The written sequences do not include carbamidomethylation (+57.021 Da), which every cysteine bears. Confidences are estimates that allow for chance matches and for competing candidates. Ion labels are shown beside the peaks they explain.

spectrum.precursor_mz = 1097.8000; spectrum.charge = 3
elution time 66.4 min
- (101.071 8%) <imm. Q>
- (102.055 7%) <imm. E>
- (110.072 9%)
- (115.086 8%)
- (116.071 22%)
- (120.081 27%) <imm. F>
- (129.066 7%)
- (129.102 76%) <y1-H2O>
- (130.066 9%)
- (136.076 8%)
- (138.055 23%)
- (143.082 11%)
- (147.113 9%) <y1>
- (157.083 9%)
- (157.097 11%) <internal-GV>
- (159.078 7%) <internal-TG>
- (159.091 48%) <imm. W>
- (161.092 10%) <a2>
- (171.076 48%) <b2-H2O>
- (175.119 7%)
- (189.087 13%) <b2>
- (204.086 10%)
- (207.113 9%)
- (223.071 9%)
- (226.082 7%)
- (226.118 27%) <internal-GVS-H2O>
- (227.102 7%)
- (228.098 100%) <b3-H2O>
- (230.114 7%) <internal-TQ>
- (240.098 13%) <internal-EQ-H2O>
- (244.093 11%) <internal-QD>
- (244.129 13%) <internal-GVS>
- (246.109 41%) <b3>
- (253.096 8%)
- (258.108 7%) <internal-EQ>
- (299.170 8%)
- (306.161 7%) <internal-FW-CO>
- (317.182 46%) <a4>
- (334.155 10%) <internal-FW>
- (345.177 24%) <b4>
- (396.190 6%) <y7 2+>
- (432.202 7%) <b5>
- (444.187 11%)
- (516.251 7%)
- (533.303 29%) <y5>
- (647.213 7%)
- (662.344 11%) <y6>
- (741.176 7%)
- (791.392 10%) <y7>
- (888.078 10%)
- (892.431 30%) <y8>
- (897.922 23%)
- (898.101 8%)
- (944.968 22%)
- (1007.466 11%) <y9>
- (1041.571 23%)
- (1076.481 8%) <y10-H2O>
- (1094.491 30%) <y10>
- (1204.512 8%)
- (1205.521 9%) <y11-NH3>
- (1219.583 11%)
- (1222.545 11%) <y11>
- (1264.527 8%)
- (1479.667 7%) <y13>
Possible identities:
* STGVSFWTQDSDENEQEQQSDTEEGSNKK at M+1	fairly high
PTMs: none
Share of listed intensity explained: 70%
Taxon: Homo sapiens
Order not shown by the fragments: S1-T2, F6-Q16, E17-Q18, G25-K28

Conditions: Sample source (organism): Homo sapiens. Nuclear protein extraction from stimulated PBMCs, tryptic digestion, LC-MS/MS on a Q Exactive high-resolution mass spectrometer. Sample conditions: material: peripheral blood mononuclear cells; treatment: inflammatory stimulation; extract: nuclear proteins; method: Q Exactive LC-MS/MS. enzyme=trypsin. The experiment used HCD for fragmentation.